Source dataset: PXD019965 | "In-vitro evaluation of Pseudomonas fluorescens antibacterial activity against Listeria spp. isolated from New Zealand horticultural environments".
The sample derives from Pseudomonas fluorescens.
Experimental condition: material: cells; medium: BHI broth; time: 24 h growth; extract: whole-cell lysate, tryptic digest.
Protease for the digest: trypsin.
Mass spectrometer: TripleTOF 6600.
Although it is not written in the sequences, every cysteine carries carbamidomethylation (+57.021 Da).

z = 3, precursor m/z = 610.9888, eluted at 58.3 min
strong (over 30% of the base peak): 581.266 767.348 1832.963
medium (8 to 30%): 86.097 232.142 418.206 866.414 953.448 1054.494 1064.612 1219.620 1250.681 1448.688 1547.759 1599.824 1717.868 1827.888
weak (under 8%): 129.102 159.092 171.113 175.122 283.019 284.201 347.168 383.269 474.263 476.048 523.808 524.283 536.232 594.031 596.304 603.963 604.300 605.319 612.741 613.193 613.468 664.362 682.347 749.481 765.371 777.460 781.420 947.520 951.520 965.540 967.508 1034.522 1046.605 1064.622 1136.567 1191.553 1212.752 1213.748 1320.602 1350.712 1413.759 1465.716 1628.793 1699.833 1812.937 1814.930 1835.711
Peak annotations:
y1 +R	175.122
y2 +G	232.142
y3 +D	347.168
y4 +A	418.206
y5 +Y	581.266
y6 +W	767.348
y7 +V	866.414
y8 +S	953.448
y9 +T	1054.494
y10 +H	1191.553
y11 +E	1320.602
y12 +K	1448.688
y13 +V	1547.759
y15 +GI	1717.868
b2 +LG	171.113
b3 +I	284.201
b4 +V	383.269
b7 +KEH	777.460
b9 +TS	965.540
b10 +V	1064.612
b11 +W	1250.681
b12 +Y	1413.759
b14 +AD	1599.824
y13-H2O++	765.371
y15-H2O	1699.833
b9-H2O	947.520
b9-H2O++	474.263
b10-H2O	1046.605
b10-H2O++	523.808
precursor-NH3+++	605.319
imm(L/I)	86.097
imm(W)	159.092
Rank 1: LGIVKEHTSVWYADGR
Confidence: 0.99
Alternative assignments: none
Modifications: none; Molecular formula: C83H127N23O24; Error: +1.2 ppm; Explained intensity: 65%; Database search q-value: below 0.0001; From protein: Small ribosomal subunit protein uS3 (rpsC, Q3K5Z4); Species: Pseudomonas fluorescens; Precursor neutral mass: 1829.945 Da; Order not shown by the fragments: none